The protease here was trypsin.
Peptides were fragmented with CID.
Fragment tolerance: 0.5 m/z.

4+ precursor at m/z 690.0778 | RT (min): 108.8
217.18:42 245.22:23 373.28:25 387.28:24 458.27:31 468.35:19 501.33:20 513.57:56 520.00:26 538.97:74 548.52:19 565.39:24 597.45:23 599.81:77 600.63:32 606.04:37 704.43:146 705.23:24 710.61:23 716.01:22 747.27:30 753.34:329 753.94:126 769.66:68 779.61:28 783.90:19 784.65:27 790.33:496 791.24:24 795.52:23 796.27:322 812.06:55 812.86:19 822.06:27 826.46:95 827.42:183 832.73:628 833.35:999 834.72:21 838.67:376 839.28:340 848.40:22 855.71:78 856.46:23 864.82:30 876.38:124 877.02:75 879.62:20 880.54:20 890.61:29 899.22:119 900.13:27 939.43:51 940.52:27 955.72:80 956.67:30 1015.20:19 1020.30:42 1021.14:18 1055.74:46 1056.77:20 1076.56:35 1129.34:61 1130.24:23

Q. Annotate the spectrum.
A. 838.67 is y22+++ | 753.34 is y20+++ | 704.43 is y19+++ | 876.38 is y23+++ | 899.22 is y16++ | 826.46 is y7 | 955.72 is y17++ | 769.66 is y13++ | 939.43 is y8 | 1055.74 is y19++ | 1076.56 is y9 | 940.52 is y8 13C | 373.28 is b3 | 597.45 is y5 | 245.22 is b2 | 848.40 is b7 | 501.33 is b4

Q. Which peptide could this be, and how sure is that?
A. MIQQFAELSGDHNPIHLNDEYASK, 0.99

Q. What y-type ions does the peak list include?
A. y5, y7, y8, y9, y13, y16, y17, y19, y20, y22 and y23.

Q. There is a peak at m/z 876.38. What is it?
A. m/z 876.38 corresponds to y23+++, i.e. the last 23 residues (IQQFAELSGDHNPIHLNDEYASK), charge 3+.